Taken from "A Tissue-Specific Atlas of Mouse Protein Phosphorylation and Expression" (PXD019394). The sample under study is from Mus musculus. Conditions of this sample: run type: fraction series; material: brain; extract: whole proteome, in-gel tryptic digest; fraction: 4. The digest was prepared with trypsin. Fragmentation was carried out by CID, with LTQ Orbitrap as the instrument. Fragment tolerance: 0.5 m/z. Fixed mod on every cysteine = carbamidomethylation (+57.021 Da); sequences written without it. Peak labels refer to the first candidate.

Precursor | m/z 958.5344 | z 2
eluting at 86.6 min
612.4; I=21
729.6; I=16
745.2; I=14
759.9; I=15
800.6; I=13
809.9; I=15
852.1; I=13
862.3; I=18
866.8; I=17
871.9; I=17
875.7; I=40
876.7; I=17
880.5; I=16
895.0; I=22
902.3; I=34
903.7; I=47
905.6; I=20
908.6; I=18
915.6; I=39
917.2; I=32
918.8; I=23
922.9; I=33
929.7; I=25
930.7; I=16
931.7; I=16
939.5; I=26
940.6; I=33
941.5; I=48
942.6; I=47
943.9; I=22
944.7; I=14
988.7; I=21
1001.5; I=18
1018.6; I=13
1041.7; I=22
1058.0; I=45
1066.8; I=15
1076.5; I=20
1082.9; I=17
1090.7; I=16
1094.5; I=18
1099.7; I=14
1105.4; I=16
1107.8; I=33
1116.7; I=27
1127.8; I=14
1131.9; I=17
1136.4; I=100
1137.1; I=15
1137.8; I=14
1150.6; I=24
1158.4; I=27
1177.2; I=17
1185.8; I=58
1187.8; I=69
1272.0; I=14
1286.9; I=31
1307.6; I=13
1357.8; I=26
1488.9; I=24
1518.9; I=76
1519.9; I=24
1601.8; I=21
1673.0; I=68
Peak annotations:
875.7 y7
988.7 y8
1116.7 y9
1187.8 y10
1286.9 y11
1357.8 y12
800.6 b9
1041.7 b11
1601.8 b15
1673.0 b16
1099.7 y9-NH3
612.4 b7-H2O
745.2 y13++ or b14++
1488.9 y13 or b14
876.7 y7 iso1
Rank 1: SAAVVMAVAQLYFHLAPK (probable)
Modified residues: none; Formula: C90H142N22O22S; Theoretical neutral mass: 1915.0390 Da; Precursor error: +8.0 ppm; Bond coverage: 8 of 17; Protein's organism: Mus musculus